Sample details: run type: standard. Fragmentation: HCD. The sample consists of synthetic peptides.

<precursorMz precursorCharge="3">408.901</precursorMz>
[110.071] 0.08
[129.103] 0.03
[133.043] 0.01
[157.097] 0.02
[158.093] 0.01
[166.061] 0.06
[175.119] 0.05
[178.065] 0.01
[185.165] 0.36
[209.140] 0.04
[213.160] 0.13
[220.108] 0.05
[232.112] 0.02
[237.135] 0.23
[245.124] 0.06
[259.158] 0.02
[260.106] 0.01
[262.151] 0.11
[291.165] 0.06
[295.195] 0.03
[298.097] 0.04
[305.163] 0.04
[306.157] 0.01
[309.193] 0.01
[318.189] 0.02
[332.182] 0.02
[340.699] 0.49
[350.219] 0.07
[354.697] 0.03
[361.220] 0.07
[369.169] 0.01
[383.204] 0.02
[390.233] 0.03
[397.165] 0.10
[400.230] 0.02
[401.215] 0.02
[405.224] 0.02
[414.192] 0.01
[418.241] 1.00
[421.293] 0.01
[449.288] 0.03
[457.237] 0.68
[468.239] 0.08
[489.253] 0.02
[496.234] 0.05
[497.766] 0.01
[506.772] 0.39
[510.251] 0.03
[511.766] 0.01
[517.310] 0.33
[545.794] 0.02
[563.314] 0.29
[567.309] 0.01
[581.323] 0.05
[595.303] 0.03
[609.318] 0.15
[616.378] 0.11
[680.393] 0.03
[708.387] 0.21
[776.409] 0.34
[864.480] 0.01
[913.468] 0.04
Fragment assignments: 110.071 -> immonium H, 129.103 -> int VG-28, 133.043 -> immonium C(cam), 157.097 -> int VG, 158.093 -> y1-17, 175.119 -> y1, 185.165 -> a2, 209.140 -> int VH-28, 213.160 -> b2, 232.112 -> int C[Carbamidomethyl]V-28, 237.135 -> int VH, 245.124 -> y2-17, 259.158 -> y5^2+, 260.106 -> int C[Carbamidomethyl]V, 262.151 -> y2, 298.097 -> int HC[Carbamidomethyl], 305.163 -> b5^2+, 350.219 -> int LVH, 354.697 -> b6^2+, 361.220 -> y3, 397.165 -> int VHC[Carbamidomethyl], 400.230 -> y4-18, 401.215 -> y4-17, 418.241 -> y4, 421.293 -> a4, 449.288 -> b4, 457.237 -> y8^2+, 496.234 -> int VHC[Carbamidomethyl]V, 497.766 -> y9-18^2+, 506.772 -> y9^2+, 510.251 -> int LVHC[Carbamidomethyl], 517.310 -> y5, 563.314 -> y10^2+, 581.323 -> a5, 609.318 -> b5, 616.378 -> y6, 680.393 -> a6, 708.387 -> b6, 776.409 -> y7, 864.480 -> b8, 913.468 -> y8
Match: VLVHC[Carbamidomethyl]VVGVSR (99%)
Modified residues: carbamidomethylation on C5; Theoretical neutral mass: 1223.6809 Da; Matched intensity: 84%